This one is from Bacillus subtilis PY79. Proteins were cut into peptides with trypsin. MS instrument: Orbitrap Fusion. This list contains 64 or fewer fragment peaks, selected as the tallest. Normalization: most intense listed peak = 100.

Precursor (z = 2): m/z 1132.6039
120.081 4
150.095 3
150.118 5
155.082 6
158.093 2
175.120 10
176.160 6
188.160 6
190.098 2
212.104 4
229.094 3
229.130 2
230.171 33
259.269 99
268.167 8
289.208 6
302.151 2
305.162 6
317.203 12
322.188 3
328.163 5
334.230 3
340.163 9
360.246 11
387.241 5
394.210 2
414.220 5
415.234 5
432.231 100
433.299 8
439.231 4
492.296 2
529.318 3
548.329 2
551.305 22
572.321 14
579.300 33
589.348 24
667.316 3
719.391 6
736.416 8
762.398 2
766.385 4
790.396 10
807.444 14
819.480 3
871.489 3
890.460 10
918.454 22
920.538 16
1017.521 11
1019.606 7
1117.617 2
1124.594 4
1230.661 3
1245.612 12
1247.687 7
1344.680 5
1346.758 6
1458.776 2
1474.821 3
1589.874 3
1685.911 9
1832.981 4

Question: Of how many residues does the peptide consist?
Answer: The peptide has 18 residues.

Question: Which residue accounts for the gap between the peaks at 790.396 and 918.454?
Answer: The separation is 128.058, consistent with glutamine (Q) at residue mass 128.059.

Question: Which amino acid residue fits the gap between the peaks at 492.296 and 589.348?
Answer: A difference of 97.052 is observed; it matches proline (P), residue mass 97.053.

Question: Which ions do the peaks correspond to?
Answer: imm F (120.081); int. PG (155.082); y1-NH3 (158.093); y1 (175.120); int. PN (212.104); int. NN (229.094); whole tag (230.171); int. PGI (268.167); a1 (289.208); int. FPG (302.151); y2-NH3 (305.162); b1 (317.203); y2 (322.188); int. VNN (328.163); int. PNQ (340.163); b2-H2O (414.220); int. FPGI (415.234); b2 (432.231); int. PNQV (439.231); y4 (492.296); a3 (551.305); y5-NH3 (572.321); b3 (579.300); y5 (589.348); int. PNQVNN (667.316); y6-NH3 (719.391); y6 (736.416); a5 (762.398); b5 (790.396); a6 (890.460); b6 (918.454); y8 (920.538); b7 (1017.521); y9 (1019.606); y11-NH3 (1230.661); b9 (1245.612); y11 (1247.687); b10 (1344.680); y12 (1346.758); y13 (1474.821); y15 (1685.911); y16 (1832.981)

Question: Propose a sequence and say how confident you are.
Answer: (tmt)-SDFPNQVNNVLAFPGIFR
How sure: 0.99